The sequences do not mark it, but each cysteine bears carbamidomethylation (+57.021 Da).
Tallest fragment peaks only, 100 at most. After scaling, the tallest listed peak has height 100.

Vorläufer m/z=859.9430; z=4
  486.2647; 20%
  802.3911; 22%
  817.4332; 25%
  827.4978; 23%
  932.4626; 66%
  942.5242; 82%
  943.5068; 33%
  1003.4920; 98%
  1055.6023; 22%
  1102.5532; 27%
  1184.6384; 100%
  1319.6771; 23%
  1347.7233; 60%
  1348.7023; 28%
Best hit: TRITELLDIEYPIFQGGMAWVADGDLAGAVSK, 90%
Modified residues: none | Chemical formula: C155H242N38O48S | Bond coverage: 9 of 31 | Organism: Streptococcus mutans | Precursor neutral mass: 3435.743 Da | Order taken from the database: T1-L7, P12-W20, G24-K32
Annotated peaks: y9+ (817.4332) | y10+ +D (932.4626) | y11+ +A (1003.4920) | y12+ +V (1102.5532) | b7+ (827.4978) | b8+ +D (942.5242) | b9+ +I (1055.6023) | b10+ +E (1184.6384) | b11+ +Y (1347.7233) | internal PIFQ (486.2647)

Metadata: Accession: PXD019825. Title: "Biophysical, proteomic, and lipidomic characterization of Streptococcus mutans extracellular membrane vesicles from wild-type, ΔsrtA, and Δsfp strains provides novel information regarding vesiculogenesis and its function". The sample was sourced from Streptococcus mutans serotype C. Sample conditions: material: cytoplasmic membrane; medium: Terleckyj defined medium; genotype: sfp deletion. The protease here was trypsin. MS instrument: Q Exactive HF.